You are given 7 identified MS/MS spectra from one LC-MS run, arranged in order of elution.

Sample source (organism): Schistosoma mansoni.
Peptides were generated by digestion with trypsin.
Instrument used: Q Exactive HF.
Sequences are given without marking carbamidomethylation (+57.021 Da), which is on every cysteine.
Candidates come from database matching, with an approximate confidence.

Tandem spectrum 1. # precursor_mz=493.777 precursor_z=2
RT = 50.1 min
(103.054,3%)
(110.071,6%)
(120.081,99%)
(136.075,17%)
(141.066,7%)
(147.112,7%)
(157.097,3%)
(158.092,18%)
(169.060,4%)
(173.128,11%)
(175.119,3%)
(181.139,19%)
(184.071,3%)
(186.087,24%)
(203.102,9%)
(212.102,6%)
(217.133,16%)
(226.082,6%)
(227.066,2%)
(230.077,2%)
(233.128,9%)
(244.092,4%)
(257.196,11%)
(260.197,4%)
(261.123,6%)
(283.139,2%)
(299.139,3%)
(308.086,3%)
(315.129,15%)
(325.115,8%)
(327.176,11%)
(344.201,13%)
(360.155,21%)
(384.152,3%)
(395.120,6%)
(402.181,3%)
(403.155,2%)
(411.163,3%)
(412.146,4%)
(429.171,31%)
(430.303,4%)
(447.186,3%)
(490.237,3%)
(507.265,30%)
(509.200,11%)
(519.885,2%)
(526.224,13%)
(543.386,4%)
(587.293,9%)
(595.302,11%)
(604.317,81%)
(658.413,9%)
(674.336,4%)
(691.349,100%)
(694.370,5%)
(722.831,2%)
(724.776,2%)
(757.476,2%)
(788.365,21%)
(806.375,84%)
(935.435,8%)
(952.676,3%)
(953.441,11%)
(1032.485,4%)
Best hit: NDVDIGLLK, good, 90%
Molecular formula: C43H75N11O15
Intensity explained: 4%
Species: Schistosoma mansoni
Assignments:
(103.054,3%) (unassigned)
(110.071,6%) (unassigned)
(120.081,99%) (unassigned)
(136.075,17%) (unassigned)
(141.066,7%) (unassigned)
(147.112,7%) (y1)
(157.097,3%) (unassigned)
(158.092,18%) (unassigned)
(169.060,4%) (unassigned)
(173.128,11%) (unassigned)
(175.119,3%) (unassigned)
(181.139,19%) (unassigned)
(184.071,3%) (unassigned)
(186.087,24%) (unassigned)
(203.102,9%) (unassigned)
(212.102,6%) (unassigned)
(217.133,16%) (unassigned)
(226.082,6%) (unassigned)
(227.066,2%) (unassigned)
(230.077,2%) (b2)
(233.128,9%) (unassigned)
(244.092,4%) (unassigned)
(257.196,11%) (unassigned)
(260.197,4%) (y2)
(261.123,6%) (unassigned)
(283.139,2%) (unassigned)
(299.139,3%) (unassigned)
(308.086,3%) (unassigned)
(315.129,15%) (unassigned)
(325.115,8%) (unassigned)
(327.176,11%) (unassigned)
(344.201,13%) (unassigned)
(360.155,21%) (unassigned)
(384.152,3%) (unassigned)
(395.120,6%) (unassigned)
(402.181,3%) (unassigned)
(403.155,2%) (unassigned)
(411.163,3%) (unassigned)
(412.146,4%) (unassigned)
(429.171,31%) (unassigned)
(430.303,4%) (y4)
(447.186,3%) (unassigned)
(490.237,3%) (unassigned)
(507.265,30%) (unassigned)
(509.200,11%) (unassigned)
(519.885,2%) (unassigned)
(526.224,13%) (unassigned)
(543.386,4%) (y5)
(587.293,9%) (unassigned)
(595.302,11%) (unassigned)
(604.317,81%) (unassigned)
(658.413,9%) (y6)
(674.336,4%) (unassigned)
(691.349,100%) (unassigned)
(694.370,5%) (unassigned)
(722.831,2%) (unassigned)
(724.776,2%) (unassigned)
(757.476,2%) (y7)
(788.365,21%) (unassigned)
(806.375,84%) (unassigned)
(935.435,8%) (unassigned)
(952.676,3%) (unassigned)
(953.441,11%) (unassigned)
(1032.485,4%) (unassigned)

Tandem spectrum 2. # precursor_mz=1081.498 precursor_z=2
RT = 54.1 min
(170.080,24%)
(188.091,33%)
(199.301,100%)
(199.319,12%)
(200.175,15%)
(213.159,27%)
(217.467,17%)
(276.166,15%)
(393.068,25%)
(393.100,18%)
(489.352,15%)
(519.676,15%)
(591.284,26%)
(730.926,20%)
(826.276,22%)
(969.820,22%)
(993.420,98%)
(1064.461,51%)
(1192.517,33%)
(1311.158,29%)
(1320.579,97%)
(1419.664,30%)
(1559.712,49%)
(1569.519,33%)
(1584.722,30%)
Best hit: IVYYGM[Oxidation]VQQATGEDWETR, good, 90%
Molecular formula: C95H140N24O32S
Intensity explained: 50%
Assignments:
(170.080,24%) (unassigned)
(188.091,33%) (unassigned)
(199.301,100%) (unassigned)
(199.319,12%) (unassigned)
(200.175,15%) (unassigned)
(213.159,27%) (b2)
(217.467,17%) (unassigned)
(276.166,15%) (y2)
(393.068,25%) (unassigned)
(393.100,18%) (unassigned)
(489.352,15%) (unassigned)
(519.676,15%) (unassigned)
(591.284,26%) (y4)
(730.926,20%) (unassigned)
(826.276,22%) (unassigned)
(969.820,22%) (unassigned)
(993.420,98%) (y8)
(1064.461,51%) (y9)
(1192.517,33%) (y10)
(1311.158,29%) (unassigned)
(1320.579,97%) (y11)
(1419.664,30%) (y12)
(1559.712,49%) (y14-CH4SO)
(1569.519,33%) (unassigned)
(1584.722,30%) (unassigned)

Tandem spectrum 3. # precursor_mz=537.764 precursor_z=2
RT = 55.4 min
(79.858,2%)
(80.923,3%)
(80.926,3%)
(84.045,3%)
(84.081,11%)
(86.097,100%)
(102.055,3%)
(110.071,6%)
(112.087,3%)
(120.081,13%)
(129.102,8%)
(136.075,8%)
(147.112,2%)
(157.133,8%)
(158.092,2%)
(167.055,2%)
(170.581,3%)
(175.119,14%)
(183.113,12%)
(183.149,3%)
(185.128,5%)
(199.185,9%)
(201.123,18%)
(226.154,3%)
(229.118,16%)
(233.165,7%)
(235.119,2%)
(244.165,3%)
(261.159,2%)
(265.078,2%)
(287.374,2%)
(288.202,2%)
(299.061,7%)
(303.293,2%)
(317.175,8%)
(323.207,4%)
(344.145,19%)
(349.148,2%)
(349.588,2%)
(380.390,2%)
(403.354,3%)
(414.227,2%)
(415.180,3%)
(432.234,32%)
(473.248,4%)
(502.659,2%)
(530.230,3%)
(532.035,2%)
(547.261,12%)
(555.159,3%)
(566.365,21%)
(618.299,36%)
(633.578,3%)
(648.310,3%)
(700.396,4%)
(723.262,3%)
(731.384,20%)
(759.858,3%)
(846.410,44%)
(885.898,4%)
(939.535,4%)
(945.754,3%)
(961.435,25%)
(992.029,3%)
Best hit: LDDLADWAR, firm, 99%
Molecular formula: C47H71N13O16
Intensity explained: 64%
Species: Schistosoma mansoni
Assignments:
(79.858,2%) (unassigned)
(80.923,3%) (unassigned)
(80.926,3%) (unassigned)
(84.045,3%) (unassigned)
(84.081,11%) (unassigned)
(86.097,100%) (immonium L/I)
(102.055,3%) (unassigned)
(110.071,6%) (unassigned)
(112.087,3%) (immonium R-NH3)
(120.081,13%) (unassigned)
(129.102,8%) (unassigned)
(136.075,8%) (unassigned)
(147.112,2%) (unassigned)
(157.133,8%) (int(LA-CO))
(158.092,2%) (y1-NH3)
(167.055,2%) (unassigned)
(170.581,3%) (unassigned)
(175.119,14%) (y1)
(183.113,12%) (unassigned)
(183.149,3%) (unassigned)
(185.128,5%) (int(LA))
(199.185,9%) (unassigned)
(201.123,18%) (a2)
(226.154,3%) (unassigned)
(229.118,16%) (b2)
(233.165,7%) (unassigned)
(235.119,2%) (unassigned)
(244.165,3%) (unassigned)
(261.159,2%) (unassigned)
(265.078,2%) (unassigned)
(287.374,2%) (unassigned)
(288.202,2%) (unassigned)
(299.061,7%) (unassigned)
(303.293,2%) (unassigned)
(317.175,8%) (unassigned)
(323.207,4%) (unassigned)
(344.145,19%) (b3)
(349.148,2%) (unassigned)
(349.588,2%) (unassigned)
(380.390,2%) (unassigned)
(403.354,3%) (unassigned)
(414.227,2%) (y3-H2O)
(415.180,3%) (int(DDLA))
(432.234,32%) (y3)
(473.248,4%) (unassigned)
(502.659,2%) (unassigned)
(530.230,3%) (y4-NH3)
(532.035,2%) (unassigned)
(547.261,12%) (y4)
(555.159,3%) (unassigned)
(566.365,21%) (unassigned)
(618.299,36%) (y5)
(633.578,3%) (unassigned)
(648.310,3%) (unassigned)
(700.396,4%) (unassigned)
(723.262,3%) (unassigned)
(731.384,20%) (y6)
(759.858,3%) (unassigned)
(846.410,44%) (y7)
(885.898,4%) (unassigned)
(939.535,4%) (unassigned)
(945.754,3%) (unassigned)
(961.435,25%) (y8)
(992.029,3%) (unassigned)

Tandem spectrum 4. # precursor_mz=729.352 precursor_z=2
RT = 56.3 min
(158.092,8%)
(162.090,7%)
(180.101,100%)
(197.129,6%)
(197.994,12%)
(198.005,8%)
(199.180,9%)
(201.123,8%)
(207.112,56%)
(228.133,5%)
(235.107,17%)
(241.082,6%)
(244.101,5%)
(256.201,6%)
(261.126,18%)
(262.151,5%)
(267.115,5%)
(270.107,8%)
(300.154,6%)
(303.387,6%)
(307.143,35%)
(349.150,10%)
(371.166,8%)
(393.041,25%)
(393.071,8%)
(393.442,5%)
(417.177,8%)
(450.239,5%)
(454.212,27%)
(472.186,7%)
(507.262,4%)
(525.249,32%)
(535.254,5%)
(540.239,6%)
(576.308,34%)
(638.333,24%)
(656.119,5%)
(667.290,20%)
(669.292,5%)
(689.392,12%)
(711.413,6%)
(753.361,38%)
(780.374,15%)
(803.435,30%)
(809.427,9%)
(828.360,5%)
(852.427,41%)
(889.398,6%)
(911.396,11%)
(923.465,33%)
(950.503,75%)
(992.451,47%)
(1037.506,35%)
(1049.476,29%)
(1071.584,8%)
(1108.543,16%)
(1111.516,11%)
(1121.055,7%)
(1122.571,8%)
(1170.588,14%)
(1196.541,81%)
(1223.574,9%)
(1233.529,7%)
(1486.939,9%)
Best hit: ESAGYFNLGGSLSR, good, 90%
Molecular formula: C63H96N18O22
Intensity explained: 17%
Species: Schistosoma mansoni
Assignments:
(158.092,8%) (y1-NH3)
(162.090,7%) (unassigned)
(180.101,100%) (unassigned)
(197.129,6%) (unassigned)
(197.994,12%) (unassigned)
(198.005,8%) (unassigned)
(199.180,9%) (unassigned)
(201.123,8%) (unassigned)
(207.112,56%) (unassigned)
(228.133,5%) (int(LGG))
(235.107,17%) (unassigned)
(241.082,6%) (unassigned)
(244.101,5%) (unassigned)
(256.201,6%) (unassigned)
(261.126,18%) (unassigned)
(262.151,5%) (y2)
(267.115,5%) (unassigned)
(270.107,8%) (b3-H2O)
(300.154,6%) (unassigned)
(303.387,6%) (unassigned)
(307.143,35%) (unassigned)
(349.150,10%) (unassigned)
(371.166,8%) (unassigned)
(393.041,25%) (unassigned)
(393.071,8%) (unassigned)
(393.442,5%) (unassigned)
(417.177,8%) (unassigned)
(450.239,5%) (unassigned)
(454.212,27%) (unassigned)
(472.186,7%) (unassigned)
(507.262,4%) (unassigned)
(525.249,32%) (unassigned)
(535.254,5%) (unassigned)
(540.239,6%) (unassigned)
(576.308,34%) (y6)
(638.333,24%) (unassigned)
(656.119,5%) (unassigned)
(667.290,20%) (unassigned)
(669.292,5%) (unassigned)
(689.392,12%) (y7)
(711.413,6%) (unassigned)
(753.361,38%) (unassigned)
(780.374,15%) (unassigned)
(803.435,30%) (y8)
(809.427,9%) (unassigned)
(828.360,5%) (unassigned)
(852.427,41%) (unassigned)
(889.398,6%) (unassigned)
(911.396,11%) (unassigned)
(923.465,33%) (unassigned)
(950.503,75%) (y9)
(992.451,47%) (unassigned)
(1037.506,35%) (unassigned)
(1049.476,29%) (unassigned)
(1071.584,8%) (unassigned)
(1108.543,16%) (unassigned)
(1111.516,11%) (unassigned)
(1121.055,7%) (unassigned)
(1122.571,8%) (unassigned)
(1170.588,14%) (y11)
(1196.541,81%) (unassigned)
(1223.574,9%) (unassigned)
(1233.529,7%) (unassigned)
(1486.939,9%) (unassigned)
Likely interfering peptide: SFNANAVDIAFCK (2+, m/z 728.85): b2 (235.11), y2 (307.14), b3 (349.15), y3 (454.21), y4 (525.25), y5 (638.33), y6 (753.36), y7 (852.43), y8 (923.47), y9 (1037.51), y10 (1108.54)

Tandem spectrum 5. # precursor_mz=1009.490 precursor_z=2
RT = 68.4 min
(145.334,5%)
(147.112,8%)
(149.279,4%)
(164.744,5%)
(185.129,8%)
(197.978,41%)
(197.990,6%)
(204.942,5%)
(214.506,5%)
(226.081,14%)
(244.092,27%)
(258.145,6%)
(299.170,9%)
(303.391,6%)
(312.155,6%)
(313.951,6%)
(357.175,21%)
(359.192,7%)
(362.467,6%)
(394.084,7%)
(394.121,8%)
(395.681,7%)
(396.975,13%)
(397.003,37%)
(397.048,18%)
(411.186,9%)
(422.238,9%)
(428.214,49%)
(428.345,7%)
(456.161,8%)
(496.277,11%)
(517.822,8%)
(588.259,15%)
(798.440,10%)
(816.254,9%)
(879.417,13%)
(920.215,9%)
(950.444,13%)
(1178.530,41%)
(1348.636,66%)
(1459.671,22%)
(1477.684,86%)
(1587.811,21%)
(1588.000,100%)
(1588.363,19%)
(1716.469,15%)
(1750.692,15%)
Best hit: ALNEIEGLNNAMEEIETK, firm, 99%
Molecular formula: C84H140N22O33S
Intensity explained: 42%
Assignments:
(145.334,5%) (unassigned)
(147.112,8%) (y1)
(149.279,4%) (unassigned)
(164.744,5%) (unassigned)
(185.129,8%) (b2)
(197.978,41%) (unassigned)
(197.990,6%) (unassigned)
(204.942,5%) (unassigned)
(214.506,5%) (unassigned)
(226.081,14%) (unassigned)
(244.092,27%) (unassigned)
(258.145,6%) (unassigned)
(299.170,9%) (b3)
(303.391,6%) (unassigned)
(312.155,6%) (unassigned)
(313.951,6%) (unassigned)
(357.175,21%) (int(LNE))
(359.192,7%) (y3-H2O)
(362.467,6%) (unassigned)
(394.084,7%) (unassigned)
(394.121,8%) (unassigned)
(395.681,7%) (unassigned)
(396.975,13%) (unassigned)
(397.003,37%) (unassigned)
(397.048,18%) (unassigned)
(411.186,9%) (b4-NH3)
(422.238,9%) (unassigned)
(428.214,49%) (b4)
(428.345,7%) (unassigned)
(456.161,8%) (unassigned)
(496.277,11%) (unassigned)
(517.822,8%) (unassigned)
(588.259,15%) (unassigned)
(798.440,10%) (unassigned)
(816.254,9%) (unassigned)
(879.417,13%) (y7)
(920.215,9%) (unassigned)
(950.444,13%) (y8)
(1178.530,41%) (y10)
(1348.636,66%) (y12)
(1459.671,22%) (y13-H2O)
(1477.684,86%) (y13)
(1587.811,21%) (unassigned)
(1588.000,100%) (unassigned)
(1588.363,19%) (unassigned)
(1716.469,15%) (unassigned)
(1750.692,15%) (unassigned)

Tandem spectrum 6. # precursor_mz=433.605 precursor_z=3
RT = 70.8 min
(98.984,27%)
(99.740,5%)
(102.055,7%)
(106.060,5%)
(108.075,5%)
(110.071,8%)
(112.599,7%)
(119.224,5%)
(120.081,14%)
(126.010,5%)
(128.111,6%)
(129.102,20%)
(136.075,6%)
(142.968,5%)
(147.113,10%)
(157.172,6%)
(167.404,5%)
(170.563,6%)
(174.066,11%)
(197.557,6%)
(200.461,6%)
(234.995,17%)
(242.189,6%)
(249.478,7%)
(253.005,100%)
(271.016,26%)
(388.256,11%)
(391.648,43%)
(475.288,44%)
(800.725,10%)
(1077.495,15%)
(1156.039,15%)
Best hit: IKLEQVISGALK, good, 90%
Molecular formula: C59H107N15O17
Intensity explained: 21%
Assignments:
(98.984,27%) (unassigned)
(99.740,5%) (unassigned)
(102.055,7%) (immonium E)
(106.060,5%) (unassigned)
(108.075,5%) (unassigned)
(110.071,8%) (unassigned)
(112.599,7%) (unassigned)
(119.224,5%) (unassigned)
(120.081,14%) (unassigned)
(126.010,5%) (unassigned)
(128.111,6%) (unassigned)
(129.102,20%) (y1-H2O)
(136.075,6%) (unassigned)
(142.968,5%) (unassigned)
(147.113,10%) (y1)
(157.172,6%) (unassigned)
(167.404,5%) (unassigned)
(170.563,6%) (unassigned)
(174.066,11%) (unassigned)
(197.557,6%) (unassigned)
(200.461,6%) (unassigned)
(234.995,17%) (unassigned)
(242.189,6%) (b2)
(249.478,7%) (unassigned)
(253.005,100%) (unassigned)
(271.016,26%) (unassigned)
(388.256,11%) (y4)
(391.648,43%) (unassigned)
(475.288,44%) (y5)
(800.725,10%) (unassigned)
(1077.495,15%) (unassigned)
(1156.039,15%) (unassigned)

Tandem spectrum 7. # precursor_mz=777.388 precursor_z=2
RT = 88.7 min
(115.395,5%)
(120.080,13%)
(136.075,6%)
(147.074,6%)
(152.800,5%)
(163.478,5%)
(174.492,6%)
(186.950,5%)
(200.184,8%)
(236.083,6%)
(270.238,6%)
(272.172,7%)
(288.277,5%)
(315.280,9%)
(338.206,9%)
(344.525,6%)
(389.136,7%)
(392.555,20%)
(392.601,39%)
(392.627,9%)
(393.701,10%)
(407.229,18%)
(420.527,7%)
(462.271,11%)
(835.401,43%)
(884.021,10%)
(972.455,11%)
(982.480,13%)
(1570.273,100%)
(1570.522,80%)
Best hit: [Gln->pyro-Glu]-QLLSFFGTANGYPR, good, 90%
Molecular formula: C73H104N18O20
Intensity explained: 22%
Species: Schistosoma mansoni
Assignments:
(115.395,5%) (unassigned)
(120.080,13%) (immonium F)
(136.075,6%) (immonium Y)
(147.074,6%) (unassigned)
(152.800,5%) (unassigned)
(163.478,5%) (unassigned)
(174.492,6%) (unassigned)
(186.950,5%) (unassigned)
(200.184,8%) (unassigned)
(236.083,6%) (unassigned)
(270.238,6%) (unassigned)
(272.172,7%) (y2)
(288.277,5%) (unassigned)
(315.280,9%) (unassigned)
(338.206,9%) (b3)
(344.525,6%) (unassigned)
(389.136,7%) (unassigned)
(392.555,20%) (unassigned)
(392.601,39%) (unassigned)
(392.627,9%) (unassigned)
(393.701,10%) (unassigned)
(407.229,18%) (b4-H2O)
(420.527,7%) (unassigned)
(462.271,11%) (unassigned)
(835.401,43%) (y8)
(884.021,10%) (unassigned)
(972.455,11%) (unassigned)
(982.480,13%) (y9)
(1570.273,100%) (unassigned)
(1570.522,80%) (unassigned)